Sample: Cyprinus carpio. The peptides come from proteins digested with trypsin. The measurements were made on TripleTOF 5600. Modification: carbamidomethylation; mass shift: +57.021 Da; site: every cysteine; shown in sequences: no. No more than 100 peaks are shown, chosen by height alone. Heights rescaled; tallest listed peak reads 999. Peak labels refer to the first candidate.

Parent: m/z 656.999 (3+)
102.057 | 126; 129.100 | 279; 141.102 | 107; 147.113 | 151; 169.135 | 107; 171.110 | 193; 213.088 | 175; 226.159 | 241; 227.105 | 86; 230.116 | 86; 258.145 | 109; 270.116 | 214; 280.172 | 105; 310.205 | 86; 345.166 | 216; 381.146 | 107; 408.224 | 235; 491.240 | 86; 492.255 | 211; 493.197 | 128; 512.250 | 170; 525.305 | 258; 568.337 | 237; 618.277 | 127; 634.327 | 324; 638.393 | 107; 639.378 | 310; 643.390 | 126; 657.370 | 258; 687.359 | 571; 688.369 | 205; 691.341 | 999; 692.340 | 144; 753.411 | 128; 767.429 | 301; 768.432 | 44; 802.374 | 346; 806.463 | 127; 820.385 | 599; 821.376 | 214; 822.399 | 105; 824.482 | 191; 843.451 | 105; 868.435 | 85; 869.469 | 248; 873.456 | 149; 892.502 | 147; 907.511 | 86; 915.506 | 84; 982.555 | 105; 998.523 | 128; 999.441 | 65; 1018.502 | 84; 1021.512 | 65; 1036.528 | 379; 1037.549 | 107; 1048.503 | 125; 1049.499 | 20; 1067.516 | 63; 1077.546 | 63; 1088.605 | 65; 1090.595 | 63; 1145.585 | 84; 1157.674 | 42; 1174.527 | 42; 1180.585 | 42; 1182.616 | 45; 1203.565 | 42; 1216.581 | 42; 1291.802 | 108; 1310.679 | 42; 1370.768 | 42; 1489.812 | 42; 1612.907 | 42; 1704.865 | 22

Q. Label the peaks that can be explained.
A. y1 +K (147.11); y4 +GGF (408.22); y6 +PE (634.33); y7 +G (691.34); y8 +E (820.39); y10 +DI (1048.50); b5 (525.31); b6 +I (638.39); b7 +E (767.43); b10 +GPD (1036.53); y8-H2O (802.37); b10-H2O (1018.50); a2 (141.10); imm E (102.06); y7 13C (692.34); b7 13C (768.43); y10 13C (1049.50)

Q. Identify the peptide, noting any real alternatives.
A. APKVEIEGPDIEGPEGGFK (99%)

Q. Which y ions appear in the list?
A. y1, y4, y6, y7, y8 and y10.

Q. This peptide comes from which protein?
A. LOW QUALITY PROTEIN: neuroblast differentiation-associated protein AHNAK-like (LOC109077176, A0A9R0ADB4), residues 743 to 761; it is shared, with other genes numbering 8.